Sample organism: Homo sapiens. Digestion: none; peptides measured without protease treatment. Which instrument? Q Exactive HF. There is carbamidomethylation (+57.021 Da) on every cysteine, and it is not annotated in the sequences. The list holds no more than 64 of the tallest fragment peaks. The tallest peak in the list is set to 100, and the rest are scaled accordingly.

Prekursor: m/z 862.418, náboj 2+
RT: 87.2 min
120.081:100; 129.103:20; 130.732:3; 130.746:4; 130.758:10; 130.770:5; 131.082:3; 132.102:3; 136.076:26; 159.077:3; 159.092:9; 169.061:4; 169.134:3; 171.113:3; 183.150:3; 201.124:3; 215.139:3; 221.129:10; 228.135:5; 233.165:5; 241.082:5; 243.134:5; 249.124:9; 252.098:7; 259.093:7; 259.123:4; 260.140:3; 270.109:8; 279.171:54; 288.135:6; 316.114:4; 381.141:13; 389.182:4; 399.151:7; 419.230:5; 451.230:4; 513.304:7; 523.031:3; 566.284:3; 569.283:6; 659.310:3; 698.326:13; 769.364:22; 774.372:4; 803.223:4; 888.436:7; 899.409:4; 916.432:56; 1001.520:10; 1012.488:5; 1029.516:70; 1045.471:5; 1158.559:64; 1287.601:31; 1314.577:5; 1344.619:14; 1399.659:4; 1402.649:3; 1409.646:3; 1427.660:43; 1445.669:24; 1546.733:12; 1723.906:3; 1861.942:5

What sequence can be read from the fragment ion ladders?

With m/z 862.418 and charge 2+, the precursor has a neutral mass of 1722.821 Da.

From a start of water plus a proton (19.018), the y ions read from the C-terminal end:
y1 132.102: +113.084 = L/I
y2 279.171: +147.069 = F
y 566.284: +287.113 = a gap consistent with T + W
The whole peptide (MH+) lies 1157.54 above the last y ion, matching a gap (residues unknown)

b ions read from the N-terminal end; the starting point is a proton (1.007):
b2 228.135: +227.128 = a gap consistent with A + R, or L/I + N, or Q + V
b 569.283: +341.148 = a gap (residues unknown)
b 698.326: +129.043 = E
b 769.364: +71.038 = A
b 916.432: +147.068 = F
b 1029.516: +113.084 = L/I
b 1158.559: +129.043 = E
b 1287.601: +129.042 = E
b 1344.619: +57.018 = G
b 1445.669: +101.050 = T
End of the b ladder to MH+ - H2O: 260.15 = a gap consistent with F + L/I

That gives [gap 227.128][gap 341.148]EAFLEEGTFL; these steps do not settle the rest. Mass does not tell L from I, so L stands for either.

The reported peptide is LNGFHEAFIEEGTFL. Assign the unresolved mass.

LN weighs 227.127, for the gap of 227.128.
GFH weighs 341.149, for the gap of 341.148.
The whole peptide comes to 1722.825 Da, against 1722.821 measured.

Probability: 0.99
Matched peaks: 120.08 -> imm(F); 131.08 -> int(GT-28); 132.10 -> y1; 159.08 -> int(GT); 215.14 -> int(IE-28); 221.13 -> int(TF-28); 228.14 -> b2; 241.08 -> int(EE-18); 243.13 -> int(IE); 249.12 -> int(TF); 259.09 -> int(EE); 279.17 -> y2; 316.11 -> int(EEG); 419.23 -> y4-18; 566.28 -> y5; 569.28 -> b5; 698.33 -> b6; 769.36 -> b7; 888.44 -> a8; 899.41 -> b8-17; 916.43 -> b8; 1001.52 -> a9; 1012.49 -> b9-17; 1029.52 -> b9; 1158.56 -> b10; 1287.60 -> b11; 1344.62 -> b12; 1427.66 -> b13-18; 1445.67 -> b13